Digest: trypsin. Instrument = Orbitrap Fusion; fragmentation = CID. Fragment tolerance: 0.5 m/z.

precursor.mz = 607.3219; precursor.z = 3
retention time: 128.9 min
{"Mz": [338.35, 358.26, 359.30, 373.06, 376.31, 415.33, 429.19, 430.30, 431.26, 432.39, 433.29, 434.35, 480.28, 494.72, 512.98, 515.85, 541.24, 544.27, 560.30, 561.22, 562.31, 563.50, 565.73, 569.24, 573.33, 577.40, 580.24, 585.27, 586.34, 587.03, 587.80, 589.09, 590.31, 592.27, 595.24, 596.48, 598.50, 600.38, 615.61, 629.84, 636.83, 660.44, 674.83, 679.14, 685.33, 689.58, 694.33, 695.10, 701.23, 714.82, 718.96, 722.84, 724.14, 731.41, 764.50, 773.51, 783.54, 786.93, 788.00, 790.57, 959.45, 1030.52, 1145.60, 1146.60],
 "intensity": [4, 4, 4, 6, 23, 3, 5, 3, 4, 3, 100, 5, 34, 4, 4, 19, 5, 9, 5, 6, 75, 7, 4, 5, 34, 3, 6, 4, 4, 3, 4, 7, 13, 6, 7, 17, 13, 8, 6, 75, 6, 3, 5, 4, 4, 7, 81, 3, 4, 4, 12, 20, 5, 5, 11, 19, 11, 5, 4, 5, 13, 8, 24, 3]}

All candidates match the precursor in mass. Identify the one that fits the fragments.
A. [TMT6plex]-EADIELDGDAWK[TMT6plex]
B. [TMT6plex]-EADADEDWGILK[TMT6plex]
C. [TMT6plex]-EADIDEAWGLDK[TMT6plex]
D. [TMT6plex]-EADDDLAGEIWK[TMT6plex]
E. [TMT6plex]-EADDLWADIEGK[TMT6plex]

Selected: E, [TMT6plex]-EADDLWADIEGK[TMT6plex]. b and y ions matched: 6 for A, 4 for B, 5 for C, 10 for D and 14 for E.

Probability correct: 99%
Ions assigned: 376.31 = y1; 433.29 = y2; 562.31 = y3; 790.57 = y5; 431.26 = y6 2+; 731.41 = y11 2+; 660.44 = b4; 959.45 = b6; 480.28 = b6 2+; 1030.52 = b7; 1145.60 = b8; 573.33 = b8 2+; 629.84 = b9 2+; 694.33 = b10 2+; 358.26 = y1-H2O; 415.33 = y2-H2O; 544.27 = y3-H2O; 773.51 = b5 or y5-NH3; 434.35 = y2 isotope; 563.50 = y3 isotope; 1146.60 = b8 isotope